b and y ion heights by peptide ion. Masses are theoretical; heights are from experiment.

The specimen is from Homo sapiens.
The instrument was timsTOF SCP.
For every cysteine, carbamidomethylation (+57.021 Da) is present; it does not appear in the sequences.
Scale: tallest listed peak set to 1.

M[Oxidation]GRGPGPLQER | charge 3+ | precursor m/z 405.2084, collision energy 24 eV
286.634 0.49 b6^2
304.162 0.94 y2
335.160 0.63 b7^2
361.165 0.41 b3
418.187 0.46 b4
432.220 0.93 y3
533.791 0.64 y10^2
545.304 0.49 y4
572.261 0.59 b6
642.357 1.00 y5
699.378 0.36 y6

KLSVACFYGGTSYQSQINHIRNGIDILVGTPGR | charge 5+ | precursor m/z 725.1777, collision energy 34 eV
242.186 0.21 b2
293.669 0.54 y6^2
329.193 0.68 y3
329.218 0.26 b3
403.715 0.36 b7^2
428.287 0.29 b4
430.241 0.21 y4
487.262 1.00 y5
499.324 0.30 b5
513.758 0.46 b9^2
586.331 0.38 y6
592.792 0.48 b11^2
606.341 0.29 y12^2
659.354 0.57 b6
684.391 0.38 y13^2
699.415 0.23 y7
740.933 0.36 y14^2
806.423 0.33 b7
809.463 0.38 y15^2
812.499 0.22 y8
825.385 0.26 b15^2
866.484 0.16 y16^2
923.026 0.31 y17^2
969.486 0.05 b8
1002.978 0.19 b18^2
1026.508 0.15 b9

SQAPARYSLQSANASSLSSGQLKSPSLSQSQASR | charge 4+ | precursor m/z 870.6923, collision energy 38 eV
216.098 0.60 b2
287.135 0.55 b3
333.188 0.71 y3
461.247 0.57 y4
530.773 0.80 y10^2
548.279 0.63 y5
551.786 0.98 b10^2
595.302 0.90 b11^2
611.326 0.27 b6
630.820 0.85 b12^2
638.336 0.29 y12^2
676.337 0.13 y6
687.842 0.64 b13^2
694.878 0.93 y13^2
723.360 0.67 b14^2
763.369 0.25 y7
774.389 1.00 b7
810.392 0.76 b16^2
830.934 0.70 y16^2
861.421 0.46 b8
866.934 0.49 b17^2
874.450 0.98 y17^2
876.453 0.39 y8
930.992 0.87 y18^2
953.966 0.74 b19^2
974.505 0.89 b9
974.508 0.60 y19^2
1018.024 0.70 y20^2
1053.543 0.49 y21^2
1060.538 0.49 y10
1110.564 0.52 y22^2
1147.570 0.51 y11
1189.599 0.60 b11

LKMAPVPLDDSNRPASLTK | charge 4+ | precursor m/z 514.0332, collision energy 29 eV
242.186 0.46 b2
444.264 0.92 b4
541.317 0.38 b5
544.788 0.72 y10^2
602.302 0.47 y11^2
616.366 0.46 y6
640.385 0.52 b6
658.844 1.00 y12^2
707.370 1.00 y13^2
756.904 0.38 y14^2
803.424 0.88 b15^2
886.510 0.38 y8

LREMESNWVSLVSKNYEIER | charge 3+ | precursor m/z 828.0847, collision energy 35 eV
330.163 0.45 b5^2
373.679 0.47 b6^2
399.235 0.27 b3
417.246 0.43 y3
430.700 0.38 b7^2
476.248 0.82 y7^2
519.764 0.77 y8^2
523.740 0.67 b8^2
530.276 0.38 b4
546.288 0.38 y4
569.299 0.64 y9^2
573.274 0.52 b9^2
616.790 1.00 b10^2
659.318 0.16 b5
669.357 0.65 y11^2
673.332 0.48 b11^2
709.352 0.74 y5
718.891 0.59 y12^2
722.866 0.81 b12^2
746.350 0.41 b6
766.382 0.67 b13^2
811.930 0.28 y13^2
823.394 0.30 y6
830.430 0.45 b14^2
860.393 0.58 b7
887.451 0.42 b15^2
951.489 0.36 y7
968.983 0.34 b16^2
1038.521 0.43 y8
1042.510 0.08 y17^2
1046.472 0.29 b8
1107.031 0.44 y18^2
1137.590 0.27 y9
1145.541 0.16 b9
1232.573 0.16 b10
1250.674 0.08 y10
1337.706 0.28 y11

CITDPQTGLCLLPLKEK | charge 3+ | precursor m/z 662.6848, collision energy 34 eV
274.122 0.27 b2
276.155 0.11 y2
375.170 0.40 b3
404.250 0.32 y3
490.197 0.40 b4
500.797 0.13 y8^2
517.334 0.20 y4
585.849 0.32 y10^2
587.249 0.16 b5
614.387 1.00 y5
636.373 0.16 y11^2
715.308 0.07 b6
727.471 0.28 y6
748.929 0.17 y13^2
840.555 0.11 y7
856.966 0.40 y15^2
873.377 0.23 b8
913.508 0.24 y16^2
986.461 0.11 b9
1000.586 0.17 y8
1271.739 0.07 y11